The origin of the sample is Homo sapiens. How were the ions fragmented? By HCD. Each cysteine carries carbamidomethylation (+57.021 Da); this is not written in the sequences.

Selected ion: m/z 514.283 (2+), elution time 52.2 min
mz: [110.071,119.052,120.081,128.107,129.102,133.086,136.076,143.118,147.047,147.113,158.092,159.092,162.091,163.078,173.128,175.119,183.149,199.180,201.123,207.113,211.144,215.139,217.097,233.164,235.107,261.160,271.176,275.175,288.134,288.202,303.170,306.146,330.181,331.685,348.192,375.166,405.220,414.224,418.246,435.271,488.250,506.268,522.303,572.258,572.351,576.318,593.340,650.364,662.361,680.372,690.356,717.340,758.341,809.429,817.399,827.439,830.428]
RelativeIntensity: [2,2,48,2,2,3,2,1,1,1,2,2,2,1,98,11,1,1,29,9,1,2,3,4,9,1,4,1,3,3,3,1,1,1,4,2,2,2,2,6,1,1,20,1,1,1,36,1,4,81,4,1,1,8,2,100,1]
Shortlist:
* SLFSASFLR 0.99
Modifications: none | Chemical formula: C48H74N12O13 | Monoisotopic mass: 1026.5498 Da | From protein: FAD-dependent oxidoreductase domain-containing protein 1 (FOXRED1, Q96CU9) | Protein positions: 128-136 | Residues the ladder does not order: S1-L2
Assigned peaks:
  120.081 immonium F
  158.092 y1-NH3
  173.128 a2
  175.119 y1
  201.123 b2
  207.113 int(FS-CO)
  217.097 int(FS-H2O)
  233.164 int(LF-CO)
  235.107 int(FS)
  261.160 int(LF)
  271.176 y2-NH3
  288.134 int(FSA-H2O)
  288.202 y2
  306.146 int(FSA)
  330.181 b3-H2O
  331.685 y6-H2O++
  348.192 b3
  405.220 y7-H2O++
  414.224 y7++
  418.246 y3-NH3
  435.271 y3
  488.250 b5-H2O
  522.303 y4
  576.318 y5-NH3
  593.340 y5
  662.361 y6-H2O
  680.372 y6
  809.429 y7-H2O
  827.439 y7